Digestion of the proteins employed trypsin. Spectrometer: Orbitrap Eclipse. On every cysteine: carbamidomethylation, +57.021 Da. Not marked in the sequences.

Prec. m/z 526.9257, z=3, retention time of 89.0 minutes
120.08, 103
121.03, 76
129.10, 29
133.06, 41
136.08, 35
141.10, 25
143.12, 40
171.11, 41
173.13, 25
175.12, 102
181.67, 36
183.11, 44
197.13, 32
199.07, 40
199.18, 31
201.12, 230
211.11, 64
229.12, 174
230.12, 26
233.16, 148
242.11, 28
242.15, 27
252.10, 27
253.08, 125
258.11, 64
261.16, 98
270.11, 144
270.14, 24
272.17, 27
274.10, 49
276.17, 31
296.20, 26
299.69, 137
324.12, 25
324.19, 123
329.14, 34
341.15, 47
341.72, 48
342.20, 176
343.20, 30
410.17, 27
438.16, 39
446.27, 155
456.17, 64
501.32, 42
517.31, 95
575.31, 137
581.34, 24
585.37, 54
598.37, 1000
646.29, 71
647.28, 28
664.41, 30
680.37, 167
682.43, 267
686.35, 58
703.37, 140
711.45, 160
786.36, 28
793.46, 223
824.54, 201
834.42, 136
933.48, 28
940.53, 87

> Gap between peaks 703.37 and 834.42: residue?
The match is methionine (M): gap 131.05, residue mass 131.04.

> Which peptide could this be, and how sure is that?
* SGEMVAAVMQEGLTR (near certain)

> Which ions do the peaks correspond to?
y(1) (175.12); b(3) (274.10); y(2) (276.17); y(4) (446.27); y(5) (575.31); b(7) (646.29); y(6)-NH3 (686.35); y(6) (703.37); y(7) (834.42); y(8) (933.48)